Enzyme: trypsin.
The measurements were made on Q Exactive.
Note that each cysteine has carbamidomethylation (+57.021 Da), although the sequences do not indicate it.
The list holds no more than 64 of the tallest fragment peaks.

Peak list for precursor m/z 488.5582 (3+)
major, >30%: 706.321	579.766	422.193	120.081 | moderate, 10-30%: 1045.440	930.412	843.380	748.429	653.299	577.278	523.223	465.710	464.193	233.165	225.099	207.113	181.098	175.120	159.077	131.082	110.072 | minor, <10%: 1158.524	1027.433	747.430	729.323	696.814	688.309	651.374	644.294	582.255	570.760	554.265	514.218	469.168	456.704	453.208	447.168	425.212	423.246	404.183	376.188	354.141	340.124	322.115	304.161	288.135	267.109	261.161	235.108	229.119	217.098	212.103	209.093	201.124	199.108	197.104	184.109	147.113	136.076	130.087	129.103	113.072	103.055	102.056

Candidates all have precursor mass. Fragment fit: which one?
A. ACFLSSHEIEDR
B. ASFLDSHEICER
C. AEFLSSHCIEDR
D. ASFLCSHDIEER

B

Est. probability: 99%
Ion assignments: 175.12 = y_1 | 304.16 = y_2 | 464.19 = y_3 | 577.28 = y_4 | 706.32 = y_5 | 843.38 = y_6 | 422.19 = y_6 2+ | 930.41 = y_7 | 465.71 = y_7 2+ | 1045.44 = y_8 | 523.22 = y_8 2+ | 1158.52 = y_9 | 579.77 = y_9 2+ | 653.30 = y_10 2+ | 696.81 = y_11 2+ | 159.08 = b_2 | 447.17 = y_3-NH3 | 688.31 = y_5-H2O | 456.70 = y_7-H2O 2+ | 1027.43 = y_8-H2O | 514.22 = y_8-H2O 2+ | 570.76 = y_9-H2O 2+ | 644.29 = y_10-H2O 2+ | 288.14 = b_3-H2O | 131.08 = a_2 | 197.10 = int(SH-CO) | 201.12 = int(LD-CO) | 207.11 = int(SF-CO) | 217.10 = int(SF-H2O) | 225.10 = int(SH) | 229.12 = int(LD) | 233.17 = int(FL-CO) | 235.11 = int(SF) | 261.16 = int(FL) | 267.11 = int(HE) | 322.12 = int(DSH-H2O) | 340.12 = int(DSH) | 354.14 = int(SHE) | 376.19 = int(FLD) | 453.21 = int(LDSH) | 469.17 = int(DSHE) | 102.06 = immonium E | 110.07 = immonium H | 120.08 = immonium F